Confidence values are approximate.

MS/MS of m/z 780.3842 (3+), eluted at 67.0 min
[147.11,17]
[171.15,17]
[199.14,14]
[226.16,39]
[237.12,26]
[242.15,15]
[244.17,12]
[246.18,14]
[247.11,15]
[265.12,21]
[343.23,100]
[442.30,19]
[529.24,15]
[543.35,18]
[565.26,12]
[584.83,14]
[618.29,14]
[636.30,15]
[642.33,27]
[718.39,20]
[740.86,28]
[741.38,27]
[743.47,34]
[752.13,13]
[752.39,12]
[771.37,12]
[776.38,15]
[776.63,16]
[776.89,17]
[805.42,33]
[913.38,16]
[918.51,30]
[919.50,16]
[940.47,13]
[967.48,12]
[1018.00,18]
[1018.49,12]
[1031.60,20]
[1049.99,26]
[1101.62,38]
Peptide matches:
  TYTQAASNDSAQGSDVSLTVPKV, 0.90
Modifications: none
Monoisotopic mass: 2338.1288 Da
Backbone bonds with an ion: 9 of 22
Measured neutral mass: 2338.131 Da
Fragment matches:
mz,ion
343.23,y3+
1101.62,y11+
743.47,y7+
237.12,a2+
265.12,b2+
442.30,y4+
543.35,y5+
247.11,b2-H2O+
636.30,b6+
246.18,y2+
618.29,b6-H2O+
565.26,b5+

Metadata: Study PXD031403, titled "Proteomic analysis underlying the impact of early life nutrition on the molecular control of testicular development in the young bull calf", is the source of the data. The sample was taken from Bos taurus. The sample: material: testes parenchyma. Protease for the digest: trypsin. The instrument in this experiment was Q Exactive; ions were fragmented by HCD.